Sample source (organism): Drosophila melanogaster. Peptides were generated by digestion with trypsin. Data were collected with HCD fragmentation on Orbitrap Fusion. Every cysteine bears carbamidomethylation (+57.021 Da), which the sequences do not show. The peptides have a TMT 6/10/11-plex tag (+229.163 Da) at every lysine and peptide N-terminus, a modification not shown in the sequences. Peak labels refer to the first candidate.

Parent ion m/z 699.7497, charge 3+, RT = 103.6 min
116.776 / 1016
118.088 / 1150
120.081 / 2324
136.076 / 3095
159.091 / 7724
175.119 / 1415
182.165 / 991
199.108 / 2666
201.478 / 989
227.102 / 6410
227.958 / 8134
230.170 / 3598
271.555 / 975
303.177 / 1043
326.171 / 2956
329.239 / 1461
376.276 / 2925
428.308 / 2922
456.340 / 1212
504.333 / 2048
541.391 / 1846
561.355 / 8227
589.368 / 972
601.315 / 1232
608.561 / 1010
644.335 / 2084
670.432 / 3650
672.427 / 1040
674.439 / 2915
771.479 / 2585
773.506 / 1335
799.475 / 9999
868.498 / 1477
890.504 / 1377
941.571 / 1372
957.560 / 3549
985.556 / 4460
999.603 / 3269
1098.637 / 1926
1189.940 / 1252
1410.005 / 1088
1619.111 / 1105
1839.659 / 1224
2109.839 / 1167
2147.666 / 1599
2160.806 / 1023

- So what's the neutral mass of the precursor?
  Subtract 1.00728 from the m/z and multiply the result by 3: 2096.227 Da.

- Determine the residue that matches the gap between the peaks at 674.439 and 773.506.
  The gap comes to 99.067. The residue that fits is valine (V), residue mass 99.068.

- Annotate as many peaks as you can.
  376.276	y1 +K
504.333	y2 +Q
561.355	y3 +G
674.439	y4 +L
773.506	y5 +V
999.603	y7 +PE
329.239	b1 +V
428.308	b2 +V
541.391	b3 +I
670.432	b4 +E
799.475	b5 +E
985.556	b6 +W
1098.637	b7 +L
771.479	a5
957.560	a6
199.108	internal PE-CO
227.102	internal PE
326.171	internal PEV
159.091	immonium W
230.170	intact tag

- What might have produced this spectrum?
  VVIEEWLPEVLGQK
Confidence in the match: very high, 99%

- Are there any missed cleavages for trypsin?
  There are none.

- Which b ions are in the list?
  b1, b2, b3, b4, b5, b6 and b7.

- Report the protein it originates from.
  GH11385p (Irc, Q9VEP8), residues 418 to 431.

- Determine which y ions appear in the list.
  y1, y2, y3, y4, y5 and y7.